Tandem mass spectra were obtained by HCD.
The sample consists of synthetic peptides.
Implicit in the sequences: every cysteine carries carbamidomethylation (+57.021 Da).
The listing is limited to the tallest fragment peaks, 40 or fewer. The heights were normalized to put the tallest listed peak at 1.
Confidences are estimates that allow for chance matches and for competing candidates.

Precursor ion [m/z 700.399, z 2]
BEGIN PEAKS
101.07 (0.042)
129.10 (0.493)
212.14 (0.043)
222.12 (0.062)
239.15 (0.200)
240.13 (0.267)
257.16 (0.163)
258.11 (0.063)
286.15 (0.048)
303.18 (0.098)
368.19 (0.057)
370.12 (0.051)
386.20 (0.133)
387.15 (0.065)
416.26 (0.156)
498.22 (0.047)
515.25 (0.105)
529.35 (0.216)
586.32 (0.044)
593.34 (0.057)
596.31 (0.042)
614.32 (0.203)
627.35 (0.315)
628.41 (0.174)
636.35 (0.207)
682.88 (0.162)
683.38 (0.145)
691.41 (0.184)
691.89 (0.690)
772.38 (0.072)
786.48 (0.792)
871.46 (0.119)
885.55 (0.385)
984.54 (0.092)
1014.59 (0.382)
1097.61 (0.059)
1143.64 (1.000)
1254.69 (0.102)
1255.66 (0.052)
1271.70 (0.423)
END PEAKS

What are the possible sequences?
KQEEVSAVIIQR [99%]

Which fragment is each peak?
y2	303.18
y3	416.26
y4	529.35
y5	628.41
y7	786.48
y8	885.55
y9	1014.59
y10	1143.64
y11	1271.70
y11(2+)	636.35
b2	257.16
b3	386.20
b4	515.25
b5	614.32
b7	772.38
b8	871.46
b9	984.54
b10	1097.61
y2-NH3	286.15
y11-NH3	1254.69
y11-H2O(2+)	627.35
b2-H2O	239.15
b2-NH3	240.13
b3-H2O	368.19
b4-NH3	498.22
a5	586.32
precursor-NH3(2+)	691.89
internal QE	258.11
internal QEE	387.15
immonium Q	101.07

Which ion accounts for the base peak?
For m/z 1143.64, the assignment is y10: the last 10 residues (EEVSAVIIQR), charge 1+.

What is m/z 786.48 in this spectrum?
Ion: y7. m/z: 786.48. Corresponds to the last 7 residues (SAVIIQR), charge 1+.